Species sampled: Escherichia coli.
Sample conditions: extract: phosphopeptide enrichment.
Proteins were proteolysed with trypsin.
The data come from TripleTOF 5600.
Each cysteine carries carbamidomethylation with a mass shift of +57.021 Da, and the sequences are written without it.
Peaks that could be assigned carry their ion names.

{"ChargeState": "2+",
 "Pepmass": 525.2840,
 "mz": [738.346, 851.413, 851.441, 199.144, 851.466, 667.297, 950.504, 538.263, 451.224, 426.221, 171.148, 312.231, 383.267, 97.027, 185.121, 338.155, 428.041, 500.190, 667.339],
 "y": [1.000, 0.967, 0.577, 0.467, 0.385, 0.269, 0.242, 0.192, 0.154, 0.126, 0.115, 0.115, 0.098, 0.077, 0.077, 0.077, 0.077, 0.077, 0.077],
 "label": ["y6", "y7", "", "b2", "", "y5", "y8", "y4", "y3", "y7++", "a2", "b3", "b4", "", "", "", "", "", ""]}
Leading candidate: VVIAESFER
Probability: 0.99
PTMs: none
Elemental formula: C47H76N12O15
Calculated monoisotopic mass: 1048.5553 Da
Share of listed intensity explained: 72%
Cleavages seen: 6 of 8
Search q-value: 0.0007
Species: Escherichia coli